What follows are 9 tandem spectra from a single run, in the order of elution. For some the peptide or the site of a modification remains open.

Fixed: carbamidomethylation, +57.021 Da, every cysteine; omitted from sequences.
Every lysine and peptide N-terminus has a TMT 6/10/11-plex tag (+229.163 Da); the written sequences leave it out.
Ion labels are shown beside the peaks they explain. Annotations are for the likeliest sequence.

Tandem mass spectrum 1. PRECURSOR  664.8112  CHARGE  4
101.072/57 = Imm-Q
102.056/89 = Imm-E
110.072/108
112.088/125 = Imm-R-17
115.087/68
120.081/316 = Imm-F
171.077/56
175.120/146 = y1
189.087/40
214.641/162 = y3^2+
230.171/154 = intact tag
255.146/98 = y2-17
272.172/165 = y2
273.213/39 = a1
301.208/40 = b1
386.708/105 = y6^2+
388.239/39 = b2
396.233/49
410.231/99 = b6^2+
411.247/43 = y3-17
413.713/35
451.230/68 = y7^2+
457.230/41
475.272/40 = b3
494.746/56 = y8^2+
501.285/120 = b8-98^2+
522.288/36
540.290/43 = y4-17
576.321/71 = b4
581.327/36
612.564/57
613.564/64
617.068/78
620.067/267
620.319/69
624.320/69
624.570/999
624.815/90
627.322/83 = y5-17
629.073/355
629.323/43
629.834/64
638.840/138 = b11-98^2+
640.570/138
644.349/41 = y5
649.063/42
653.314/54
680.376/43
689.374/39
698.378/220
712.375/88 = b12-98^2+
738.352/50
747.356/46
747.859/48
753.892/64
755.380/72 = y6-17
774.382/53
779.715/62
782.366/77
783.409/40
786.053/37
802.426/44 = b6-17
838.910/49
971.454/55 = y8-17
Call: ASSTSRLS[Phospho]STSFM[Oxidation]SEQSERPR
Assignment confidence: 65%
Alternatives: ASSTSRLSSTS[Phospho]FM[Oxidation]SEQSERPR - 15%; ASSTSRLSS[Phospho]TSFM[Oxidation]SEQSERPR - 10%; ASSTSRLSST[Phospho]SFM[Oxidation]SEQSERPR - 5%
Positional isomers that this scan does not fully resolve.

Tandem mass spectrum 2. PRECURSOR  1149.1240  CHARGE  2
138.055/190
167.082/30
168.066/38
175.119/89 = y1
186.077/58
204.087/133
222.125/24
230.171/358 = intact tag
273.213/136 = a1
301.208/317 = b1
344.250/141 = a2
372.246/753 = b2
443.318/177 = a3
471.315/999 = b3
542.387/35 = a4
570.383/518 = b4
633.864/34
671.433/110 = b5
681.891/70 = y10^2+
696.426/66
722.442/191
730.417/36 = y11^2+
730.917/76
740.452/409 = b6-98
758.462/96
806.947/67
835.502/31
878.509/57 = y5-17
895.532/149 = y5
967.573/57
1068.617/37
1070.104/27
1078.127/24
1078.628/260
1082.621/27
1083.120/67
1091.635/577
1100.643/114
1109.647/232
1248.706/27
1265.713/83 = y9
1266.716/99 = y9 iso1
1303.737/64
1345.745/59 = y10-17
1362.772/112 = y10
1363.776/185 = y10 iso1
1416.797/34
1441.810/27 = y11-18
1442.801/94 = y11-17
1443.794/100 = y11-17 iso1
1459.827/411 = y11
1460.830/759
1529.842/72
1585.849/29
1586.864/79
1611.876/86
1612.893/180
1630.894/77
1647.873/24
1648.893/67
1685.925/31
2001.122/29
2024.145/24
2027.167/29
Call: AAVVTS[Phospho]PPPTTAPHKER
Assignment confidence: 99%

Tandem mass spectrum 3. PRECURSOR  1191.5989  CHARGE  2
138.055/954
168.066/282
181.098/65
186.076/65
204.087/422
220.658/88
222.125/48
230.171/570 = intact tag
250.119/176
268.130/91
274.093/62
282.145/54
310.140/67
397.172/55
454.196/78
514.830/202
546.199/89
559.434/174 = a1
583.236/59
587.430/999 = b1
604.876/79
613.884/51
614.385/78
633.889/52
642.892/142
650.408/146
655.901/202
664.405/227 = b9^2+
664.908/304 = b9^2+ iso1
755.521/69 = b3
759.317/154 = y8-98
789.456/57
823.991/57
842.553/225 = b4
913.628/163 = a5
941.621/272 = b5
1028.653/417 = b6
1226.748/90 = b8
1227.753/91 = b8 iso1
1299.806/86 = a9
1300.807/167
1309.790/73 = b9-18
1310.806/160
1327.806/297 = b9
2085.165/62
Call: KPASVSPTTPTS[Phospho]PTEGEAS
Assignment confidence: 80%
Alternatives: KPASVSPTTPTSPT[Phospho]EGEAS - 5%
Positional isomers that this scan does not fully resolve.

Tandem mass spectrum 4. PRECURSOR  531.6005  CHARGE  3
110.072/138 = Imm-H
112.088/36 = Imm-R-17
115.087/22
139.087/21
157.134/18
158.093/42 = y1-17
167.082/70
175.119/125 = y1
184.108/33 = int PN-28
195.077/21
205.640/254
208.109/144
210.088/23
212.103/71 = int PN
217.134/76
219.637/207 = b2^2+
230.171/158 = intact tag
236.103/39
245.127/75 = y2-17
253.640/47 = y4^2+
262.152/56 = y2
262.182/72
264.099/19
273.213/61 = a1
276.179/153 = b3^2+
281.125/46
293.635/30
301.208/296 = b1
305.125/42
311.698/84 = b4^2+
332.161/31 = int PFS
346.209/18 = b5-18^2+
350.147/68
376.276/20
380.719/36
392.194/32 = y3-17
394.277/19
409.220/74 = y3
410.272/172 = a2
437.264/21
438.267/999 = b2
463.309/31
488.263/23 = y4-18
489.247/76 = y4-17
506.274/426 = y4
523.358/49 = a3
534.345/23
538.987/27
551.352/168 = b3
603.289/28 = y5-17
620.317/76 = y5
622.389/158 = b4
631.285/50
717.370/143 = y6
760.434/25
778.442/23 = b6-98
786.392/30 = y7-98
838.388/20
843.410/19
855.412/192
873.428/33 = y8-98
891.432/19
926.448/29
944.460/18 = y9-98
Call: AHLASS[Phospho]PNPFSR
Assignment confidence: 60%
Alternatives: AHLAS[Phospho]SPNPFSR - 35%
Positional isomers that this scan does not fully resolve.

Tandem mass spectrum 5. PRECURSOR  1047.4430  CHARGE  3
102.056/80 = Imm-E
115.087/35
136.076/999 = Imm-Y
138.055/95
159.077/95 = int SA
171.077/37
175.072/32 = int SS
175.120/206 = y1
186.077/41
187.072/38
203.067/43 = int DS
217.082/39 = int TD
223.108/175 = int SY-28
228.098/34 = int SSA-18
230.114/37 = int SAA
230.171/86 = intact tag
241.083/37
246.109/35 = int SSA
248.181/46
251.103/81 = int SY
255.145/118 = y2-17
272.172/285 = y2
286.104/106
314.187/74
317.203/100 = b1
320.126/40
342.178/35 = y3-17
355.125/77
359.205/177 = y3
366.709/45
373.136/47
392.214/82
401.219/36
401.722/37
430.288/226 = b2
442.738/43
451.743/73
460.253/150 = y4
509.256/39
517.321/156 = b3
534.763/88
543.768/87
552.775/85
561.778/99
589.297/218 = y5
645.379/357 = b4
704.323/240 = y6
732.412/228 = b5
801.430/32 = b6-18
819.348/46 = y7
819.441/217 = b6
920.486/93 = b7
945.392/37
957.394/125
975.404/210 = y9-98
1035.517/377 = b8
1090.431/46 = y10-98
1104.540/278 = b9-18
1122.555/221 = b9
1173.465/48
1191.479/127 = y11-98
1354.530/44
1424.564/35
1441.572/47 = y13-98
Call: SISQSSTDSYSSAASYTDSS[Phospho]DDETSPR
Assignment confidence: 55%
Alternatives: SISQSSTDSYSSAASYTDS[Phospho]SDDETSPR - 40%
Positional isomers that this scan does not fully resolve.

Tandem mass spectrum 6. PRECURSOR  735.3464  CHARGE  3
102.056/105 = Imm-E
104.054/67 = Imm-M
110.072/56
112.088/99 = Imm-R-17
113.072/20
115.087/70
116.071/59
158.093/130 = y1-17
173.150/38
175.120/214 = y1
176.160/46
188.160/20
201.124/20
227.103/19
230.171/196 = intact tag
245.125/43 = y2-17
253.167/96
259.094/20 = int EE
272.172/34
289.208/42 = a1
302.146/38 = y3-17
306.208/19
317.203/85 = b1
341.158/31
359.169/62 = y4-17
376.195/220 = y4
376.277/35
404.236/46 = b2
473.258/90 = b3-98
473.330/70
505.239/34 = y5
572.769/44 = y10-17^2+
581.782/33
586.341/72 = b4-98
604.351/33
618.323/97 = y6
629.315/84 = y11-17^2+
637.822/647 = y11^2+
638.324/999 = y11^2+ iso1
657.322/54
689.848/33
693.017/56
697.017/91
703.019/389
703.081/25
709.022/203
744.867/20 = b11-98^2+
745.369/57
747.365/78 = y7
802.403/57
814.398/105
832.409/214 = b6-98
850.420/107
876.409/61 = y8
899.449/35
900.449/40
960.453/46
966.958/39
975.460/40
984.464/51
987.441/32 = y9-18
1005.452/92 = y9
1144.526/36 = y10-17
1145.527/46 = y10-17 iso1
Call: SSS[Phospho]LMDIREEELEGGSR
Assignment confidence: 95%

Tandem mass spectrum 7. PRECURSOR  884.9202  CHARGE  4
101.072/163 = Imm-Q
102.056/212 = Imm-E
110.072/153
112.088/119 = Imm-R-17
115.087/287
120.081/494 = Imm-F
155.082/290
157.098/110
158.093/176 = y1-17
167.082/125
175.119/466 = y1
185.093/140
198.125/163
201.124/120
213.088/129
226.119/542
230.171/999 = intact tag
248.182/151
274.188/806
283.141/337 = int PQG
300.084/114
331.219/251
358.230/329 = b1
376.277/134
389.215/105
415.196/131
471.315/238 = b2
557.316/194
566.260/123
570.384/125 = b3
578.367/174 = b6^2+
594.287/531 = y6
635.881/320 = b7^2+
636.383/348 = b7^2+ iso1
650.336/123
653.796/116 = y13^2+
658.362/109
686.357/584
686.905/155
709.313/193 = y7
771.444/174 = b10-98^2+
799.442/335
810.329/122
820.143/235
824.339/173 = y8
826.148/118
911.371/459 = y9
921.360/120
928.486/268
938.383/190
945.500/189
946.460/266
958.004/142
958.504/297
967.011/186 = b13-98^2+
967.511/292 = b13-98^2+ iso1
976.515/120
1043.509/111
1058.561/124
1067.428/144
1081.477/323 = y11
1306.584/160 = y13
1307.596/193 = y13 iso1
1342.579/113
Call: QLVNNKDTTS[Phospho]FEDISPQGISDDSSTGSR
Assignment confidence: 35%
Alternatives: QLVNNKDTT[Phospho]SFEDISPQGISDDSSTGSR - 25%; QLVNNKDT[Phospho]TSFEDISPQGISDDSSTGSR - 20%; QLVNNKDTTSFEDIS[Phospho]PQGISDDSSTGSR - 10%
Positional isomers that this scan does not fully resolve.

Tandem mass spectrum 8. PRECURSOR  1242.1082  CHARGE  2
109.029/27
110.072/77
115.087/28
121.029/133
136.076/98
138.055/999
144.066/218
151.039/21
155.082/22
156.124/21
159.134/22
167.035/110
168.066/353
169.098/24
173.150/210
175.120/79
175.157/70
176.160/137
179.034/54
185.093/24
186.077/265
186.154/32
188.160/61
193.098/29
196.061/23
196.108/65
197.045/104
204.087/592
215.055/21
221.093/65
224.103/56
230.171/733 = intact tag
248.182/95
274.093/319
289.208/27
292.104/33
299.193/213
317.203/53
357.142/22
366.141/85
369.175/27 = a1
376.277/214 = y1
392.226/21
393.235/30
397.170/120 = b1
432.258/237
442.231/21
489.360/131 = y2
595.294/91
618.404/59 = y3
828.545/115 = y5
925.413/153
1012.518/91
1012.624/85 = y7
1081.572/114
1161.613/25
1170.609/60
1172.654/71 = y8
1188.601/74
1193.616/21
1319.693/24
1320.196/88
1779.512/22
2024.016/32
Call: S[Phospho]PPEM[Oxidation]LESDCPSPLELK
Assignment confidence: 80%
Alternatives: SPPEM[Oxidation]LES[Phospho]DCPSPLELK - 10%
Positional isomers that this scan does not fully resolve.

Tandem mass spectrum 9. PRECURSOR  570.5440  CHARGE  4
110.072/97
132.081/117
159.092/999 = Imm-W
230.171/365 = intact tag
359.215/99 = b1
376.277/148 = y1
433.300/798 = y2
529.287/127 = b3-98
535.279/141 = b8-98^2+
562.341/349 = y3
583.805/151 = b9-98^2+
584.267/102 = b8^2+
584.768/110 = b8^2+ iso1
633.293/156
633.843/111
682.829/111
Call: ETS[Phospho]PTRGEPVPAWEGK
Assignment confidence: 70%
Alternatives: ET[Phospho]SPTRGEPVPAWEGK - 15%; ETSPT[Phospho]RGEPVPAWEGK - 5%
Positional isomers that this scan does not fully resolve.

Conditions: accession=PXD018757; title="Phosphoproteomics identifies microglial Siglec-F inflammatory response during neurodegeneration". The sample derives from Mus musculus. Digestion: trypsin. Fragmented by HCD.